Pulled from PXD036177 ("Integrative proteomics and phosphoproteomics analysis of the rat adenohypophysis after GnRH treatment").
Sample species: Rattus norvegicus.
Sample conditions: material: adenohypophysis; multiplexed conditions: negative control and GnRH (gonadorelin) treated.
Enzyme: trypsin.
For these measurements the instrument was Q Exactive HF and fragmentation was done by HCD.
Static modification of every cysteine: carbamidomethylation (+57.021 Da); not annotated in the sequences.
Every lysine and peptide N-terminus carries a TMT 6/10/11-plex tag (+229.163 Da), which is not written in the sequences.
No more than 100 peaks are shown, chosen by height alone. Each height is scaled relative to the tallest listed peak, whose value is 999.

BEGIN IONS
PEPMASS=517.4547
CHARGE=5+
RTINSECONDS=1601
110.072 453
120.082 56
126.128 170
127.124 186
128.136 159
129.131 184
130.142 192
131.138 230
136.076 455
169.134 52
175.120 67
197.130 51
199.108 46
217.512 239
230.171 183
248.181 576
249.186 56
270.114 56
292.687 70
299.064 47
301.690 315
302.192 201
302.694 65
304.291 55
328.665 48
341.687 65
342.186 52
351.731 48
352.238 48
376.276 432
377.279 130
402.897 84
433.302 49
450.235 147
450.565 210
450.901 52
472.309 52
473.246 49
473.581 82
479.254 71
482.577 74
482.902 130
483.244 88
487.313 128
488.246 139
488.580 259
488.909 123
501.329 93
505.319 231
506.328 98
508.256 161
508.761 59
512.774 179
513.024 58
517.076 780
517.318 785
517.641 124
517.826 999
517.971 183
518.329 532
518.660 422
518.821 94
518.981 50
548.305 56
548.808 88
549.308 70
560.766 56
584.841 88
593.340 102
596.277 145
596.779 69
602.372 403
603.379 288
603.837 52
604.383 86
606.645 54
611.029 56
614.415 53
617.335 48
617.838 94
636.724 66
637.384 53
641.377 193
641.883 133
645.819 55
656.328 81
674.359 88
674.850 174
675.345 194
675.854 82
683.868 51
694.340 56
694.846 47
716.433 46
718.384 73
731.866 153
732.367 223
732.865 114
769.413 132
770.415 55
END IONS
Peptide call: HSDSLYTYPVATECHCGK
Confidence: 90%
Mods: only the fixed ones
Precursor mass error: +2.8 ppm
Share of listed intensity explained: 27%
Bonds covered: 9 of 17
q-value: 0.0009
From protein: Follitropin subunit beta (Fshb, P18427)
Measured neutral mass: 2582.237 Da
Fragment assignments: 110.072 immonium H, 126.128 reporter, 127.124 reporter, 128.136 reporter, 129.131 reporter, 130.142 reporter, 131.138 reporter, 136.076 immonium Y, 230.171 cleaved tag, 328.665 b4 2+, 376.276 y1, 377.279 y1 iso1, 433.302 y2, 508.256 b7-H2O 2+, 508.761 b7-H2O 2+ iso1, 560.766 y7 2+, 593.340 y3, 596.277 y8 2+, 596.779 y8 2+ iso1, 645.819 y9 2+, 656.328 b4, 694.340 y10 2+, 694.846 y10 2+ iso1, 732.367 b11 2+, 732.865 b11 2+ iso1, 769.413 b5, 770.415 b5 iso1